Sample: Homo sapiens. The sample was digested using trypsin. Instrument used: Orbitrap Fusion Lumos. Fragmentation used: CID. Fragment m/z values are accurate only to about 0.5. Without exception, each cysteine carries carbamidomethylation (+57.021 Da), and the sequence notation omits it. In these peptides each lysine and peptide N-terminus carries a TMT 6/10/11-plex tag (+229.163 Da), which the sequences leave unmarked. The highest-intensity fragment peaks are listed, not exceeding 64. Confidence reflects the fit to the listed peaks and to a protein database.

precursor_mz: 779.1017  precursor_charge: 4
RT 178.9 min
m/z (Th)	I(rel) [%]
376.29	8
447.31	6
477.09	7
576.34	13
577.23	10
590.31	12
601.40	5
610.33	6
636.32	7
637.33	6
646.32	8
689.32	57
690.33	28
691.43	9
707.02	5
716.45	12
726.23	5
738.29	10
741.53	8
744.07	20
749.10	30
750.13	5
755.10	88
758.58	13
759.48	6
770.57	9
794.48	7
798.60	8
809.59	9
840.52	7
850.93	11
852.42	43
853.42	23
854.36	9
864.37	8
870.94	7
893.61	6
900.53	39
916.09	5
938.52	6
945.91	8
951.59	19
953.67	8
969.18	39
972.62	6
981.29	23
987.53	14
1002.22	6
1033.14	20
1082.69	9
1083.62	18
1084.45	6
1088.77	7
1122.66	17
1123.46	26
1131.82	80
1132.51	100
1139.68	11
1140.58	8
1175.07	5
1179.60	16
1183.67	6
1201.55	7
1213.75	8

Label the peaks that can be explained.
755.10 y18+++ | 1131.82 y18++ | 689.32 b3 | 852.42 b4 | 900.53 y21+++ | 749.10 y6 | 690.33 b3 isotope | 853.42 b4 isotope | 951.59 y8 | 1122.66 y18-H2O++ | 576.34 b2 | 1139.68 b15++ | 636.32 y5 | 1002.22 b13++ | 893.61 y14++ | 750.13 y6 isotope

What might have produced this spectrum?
WCIYPTYDYTHCLCDSIEHITH (98%)

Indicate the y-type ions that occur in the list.
y5, y6, y8, y14, y18 and y21.